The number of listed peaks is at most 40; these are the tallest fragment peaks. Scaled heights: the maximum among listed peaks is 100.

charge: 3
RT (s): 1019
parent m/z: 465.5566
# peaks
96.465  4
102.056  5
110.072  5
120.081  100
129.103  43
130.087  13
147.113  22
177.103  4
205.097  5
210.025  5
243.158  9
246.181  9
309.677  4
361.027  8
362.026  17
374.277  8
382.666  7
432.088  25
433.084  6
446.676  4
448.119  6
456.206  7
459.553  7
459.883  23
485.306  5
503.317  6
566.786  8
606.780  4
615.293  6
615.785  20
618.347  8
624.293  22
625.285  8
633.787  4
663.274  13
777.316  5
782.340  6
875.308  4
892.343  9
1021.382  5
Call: FDREDNDEKVK
ID confidence: 99%
Theoretical neutral mass: 1393.6474 Da; Mass error: +0.4 ppm; Share of listed intensity explained: 69%; Bonds covered: 8 of 10; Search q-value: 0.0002; Taxon: Pristionchus pacificus
Identified fragments:
Imm-E: 102.056
Imm-F: 120.081
y1-H2O: 129.103
y1-NH3: 130.087
y1: 147.113
y4-H2O++: 243.158
y2: 246.181
y5++: 309.677
y3: 374.277
b7++: 446.676
prec-H2O+++: 459.553
prec-NH3+++: 459.883
y4-H2O: 485.306
y4: 503.317
y9++: 566.786
y10-H2O++: 615.293
y5: 618.347
y10++: 624.293
b5: 663.274
b6: 777.316
b7: 892.343
b8: 1021.382

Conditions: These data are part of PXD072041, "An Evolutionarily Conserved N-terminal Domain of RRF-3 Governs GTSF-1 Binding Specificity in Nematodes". Species in the dataset: Caenorhabditis briggsae and Pristionchus pacificus. Sample conditions: material: whole animals (gravid adults); genotype: wild type; treatment: IgG control (rabbit IgG); time: adult; extract: immunoprecipitation. Cleaved with trypsin. Measured on Q Exactive Plus (HCD).